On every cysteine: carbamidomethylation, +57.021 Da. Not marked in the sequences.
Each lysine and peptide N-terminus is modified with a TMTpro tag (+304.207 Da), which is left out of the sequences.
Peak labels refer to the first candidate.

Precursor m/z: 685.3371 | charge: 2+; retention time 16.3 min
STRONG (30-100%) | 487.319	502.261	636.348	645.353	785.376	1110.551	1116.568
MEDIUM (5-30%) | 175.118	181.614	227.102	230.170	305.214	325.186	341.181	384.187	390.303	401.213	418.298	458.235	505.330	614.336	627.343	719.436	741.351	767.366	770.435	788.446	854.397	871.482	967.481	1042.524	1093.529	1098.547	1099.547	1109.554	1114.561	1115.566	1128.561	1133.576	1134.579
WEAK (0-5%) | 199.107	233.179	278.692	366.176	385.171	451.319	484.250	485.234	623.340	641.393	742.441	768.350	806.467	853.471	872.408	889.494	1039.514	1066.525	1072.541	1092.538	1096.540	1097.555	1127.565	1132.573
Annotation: [(175.118, "y(1) +R"), (401.213, "y(3) +PE"), (502.261, "y(4) +T"), (785.376, "y(7) +PGE"), (418.298, "b(1) +L"), (384.187, "y(3)-NH3"), (484.250, "y(4)-H2O"), (485.234, "y(4)-NH3"), (767.366, "y(7)-H2O"), (768.350, "y(7)-NH3"), (854.397, "y(8)-H3PO4"), (487.319, "b(2)-H3PO4"), (641.393, "b(4)-H3PO4"), (770.435, "b(5)-H3PO4"), (871.482, "b(6)-H3PO4"), (390.303, "a(1)"), (636.348, "prec-H3PO4++"), (199.107, "internal-TP"), (227.102, "internal-PE"), (385.171, "internal-PGET"), (305.214, "intact tag")]
Best hit: LS[Phospho]PGETPER (prob. 99%)
Theoretical neutral mass: 1368.6611 Da; Precursor mass error: -1.1 ppm; Cleavages seen: 5 of 8; Protein: Phostensin (PPP1R18, Q6NYC8); Protein positions: 194-202; Taxon: Homo sapiens; Order not fixed by the main ion series: P3-E5, P7-E8

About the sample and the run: The sample was taken from Homo sapiens. Conditions of this sample: strain: RPE1; material: cells; tmt mix: wild type and Cdh1 mutant, barasertib and untreated. Peptides were generated by digestion with trypsin. Mass spectrometer Orbitrap Eclipse, fragmentation HCD.